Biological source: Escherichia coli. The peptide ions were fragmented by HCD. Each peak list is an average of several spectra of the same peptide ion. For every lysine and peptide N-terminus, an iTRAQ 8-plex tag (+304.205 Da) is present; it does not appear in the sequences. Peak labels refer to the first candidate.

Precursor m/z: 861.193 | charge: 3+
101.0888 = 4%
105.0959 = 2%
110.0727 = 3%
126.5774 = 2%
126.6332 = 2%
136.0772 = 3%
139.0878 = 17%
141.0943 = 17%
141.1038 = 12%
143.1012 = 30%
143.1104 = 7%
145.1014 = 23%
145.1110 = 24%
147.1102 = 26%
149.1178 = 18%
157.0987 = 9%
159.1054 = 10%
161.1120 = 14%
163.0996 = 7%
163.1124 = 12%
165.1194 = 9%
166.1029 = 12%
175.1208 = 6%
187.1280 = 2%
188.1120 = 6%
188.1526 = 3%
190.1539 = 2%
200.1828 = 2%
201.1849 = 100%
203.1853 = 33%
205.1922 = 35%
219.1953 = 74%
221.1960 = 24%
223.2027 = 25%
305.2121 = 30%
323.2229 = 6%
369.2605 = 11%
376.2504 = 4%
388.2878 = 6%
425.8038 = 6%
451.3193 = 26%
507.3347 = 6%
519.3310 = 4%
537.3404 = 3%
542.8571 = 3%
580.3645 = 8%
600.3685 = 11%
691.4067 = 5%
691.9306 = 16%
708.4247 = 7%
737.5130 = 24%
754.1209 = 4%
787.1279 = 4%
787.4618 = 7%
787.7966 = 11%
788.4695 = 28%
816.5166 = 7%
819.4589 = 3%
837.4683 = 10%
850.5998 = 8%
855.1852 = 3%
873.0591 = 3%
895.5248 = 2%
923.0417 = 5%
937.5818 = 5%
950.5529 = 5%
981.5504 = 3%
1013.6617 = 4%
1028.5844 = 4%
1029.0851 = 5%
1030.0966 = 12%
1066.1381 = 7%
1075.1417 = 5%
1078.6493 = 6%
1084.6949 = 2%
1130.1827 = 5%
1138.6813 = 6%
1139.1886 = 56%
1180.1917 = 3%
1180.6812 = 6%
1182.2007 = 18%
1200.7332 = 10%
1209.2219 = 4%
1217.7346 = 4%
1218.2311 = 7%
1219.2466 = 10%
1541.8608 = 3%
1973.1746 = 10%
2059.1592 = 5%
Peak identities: 451.32: y1, 580.36: y2, 708.42: y3, 837.47: y4, 950.55: y5, 691.93: y6++, 923.04: y10++, 737.51: b1, 369.26: b1++, 850.60: b2, 425.80: b2++, 1013.66: b3, 507.33: b3++, 1084.69: b4, 542.86: b4++, 600.37: b5++, 816.52: b6++, 873.06: b7++, 937.58: b8++, 1066.14: b10++, 691.41: y3-NH3, 819.46: y4-H2O, 855.19: prec-H2O+++, 136.08: immonium Y, 305.21: intact tag
Matches:
1) KIYADKLEQEK: 0.99
Mods: only the fixed ones | Calculated mass: 2580.5562 Da | Matched intensity: 21% | Bonds covered: 10 of 10 | Protein match: 2-oxoglutarate dehydrogenase E1 component (sucA, P0AFG3) | Protein's organism: Escherichia coli | Order not shown by the fragments: none